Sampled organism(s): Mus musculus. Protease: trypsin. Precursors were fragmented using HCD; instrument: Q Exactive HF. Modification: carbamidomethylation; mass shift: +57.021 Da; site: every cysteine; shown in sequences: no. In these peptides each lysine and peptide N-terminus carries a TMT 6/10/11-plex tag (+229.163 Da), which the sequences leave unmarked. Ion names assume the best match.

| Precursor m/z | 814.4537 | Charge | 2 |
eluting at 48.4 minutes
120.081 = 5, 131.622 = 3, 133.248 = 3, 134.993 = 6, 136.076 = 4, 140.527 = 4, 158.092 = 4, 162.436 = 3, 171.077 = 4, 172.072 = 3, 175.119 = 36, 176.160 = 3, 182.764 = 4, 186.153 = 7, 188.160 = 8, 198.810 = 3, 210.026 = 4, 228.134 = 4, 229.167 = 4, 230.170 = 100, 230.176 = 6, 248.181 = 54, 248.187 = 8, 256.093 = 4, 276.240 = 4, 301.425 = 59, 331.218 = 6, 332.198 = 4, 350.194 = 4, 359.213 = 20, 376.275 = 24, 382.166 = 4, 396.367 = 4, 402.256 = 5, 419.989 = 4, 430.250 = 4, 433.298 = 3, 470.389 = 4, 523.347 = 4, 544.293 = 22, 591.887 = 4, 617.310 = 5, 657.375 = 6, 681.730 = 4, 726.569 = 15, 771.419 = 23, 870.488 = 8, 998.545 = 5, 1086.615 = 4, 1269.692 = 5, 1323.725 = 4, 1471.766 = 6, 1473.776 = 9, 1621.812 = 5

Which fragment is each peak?
230.170: whole tag
175.119: y1
771.419: b5
544.293: b3
359.213: b1
870.488: b6
657.375: b4
331.218: a1
1269.692: y11
402.256: a2
998.545: b7
430.250: b2
158.092: y1-NH3

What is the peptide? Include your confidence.
EANLNVQQVVER
Match confidence: near certain

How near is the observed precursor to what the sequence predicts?
Expected m/z 814.4519; deviation +2.2 ppm.

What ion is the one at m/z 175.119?
m/z 175.119 = y1; the last residue (R), charge 1+.

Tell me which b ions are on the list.
b1, b2, b3, b4, b5, b6 and b7.